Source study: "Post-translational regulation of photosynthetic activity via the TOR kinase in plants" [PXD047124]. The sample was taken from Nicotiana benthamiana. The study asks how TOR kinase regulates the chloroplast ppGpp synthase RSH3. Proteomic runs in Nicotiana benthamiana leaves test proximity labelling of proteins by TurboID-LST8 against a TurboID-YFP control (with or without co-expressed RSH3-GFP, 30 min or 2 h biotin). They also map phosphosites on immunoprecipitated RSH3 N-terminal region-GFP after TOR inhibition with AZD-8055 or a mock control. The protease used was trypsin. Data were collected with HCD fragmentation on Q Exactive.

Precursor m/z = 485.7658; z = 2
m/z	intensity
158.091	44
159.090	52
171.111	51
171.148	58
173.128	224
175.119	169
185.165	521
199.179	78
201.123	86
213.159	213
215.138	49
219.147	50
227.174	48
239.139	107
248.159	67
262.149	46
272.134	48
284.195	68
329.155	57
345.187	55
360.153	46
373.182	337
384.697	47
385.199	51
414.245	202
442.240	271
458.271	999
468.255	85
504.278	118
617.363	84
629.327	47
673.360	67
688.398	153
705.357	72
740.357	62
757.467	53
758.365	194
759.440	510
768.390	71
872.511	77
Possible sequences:
1) LVEFSFTK (0.90)
Modified residues: none; Molecular formula: C47H71N9O13; Cleavages seen: 3 of 7; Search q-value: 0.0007; Observed mass: 969.517 Da; Residues the ladder does not order: L1-V2, F4-F6, T7-K8
Peak assignments: 248.159 is y2 +TK; 629.327 is y5 +FSF; 758.365 is y6 +E; 213.159 is b2 +LV; 740.357 is y6-H2O; 705.357 is b6-H2O; 185.165 is a2
Probably co-isolated: VLAALLESR, 2+, precursor 486.30. Ions: 175.119 is y1; 262.149 is y2; 284.195 is b3; 504.278 is y4; 617.363 is y5; 688.398 is y6; 759.440 is y7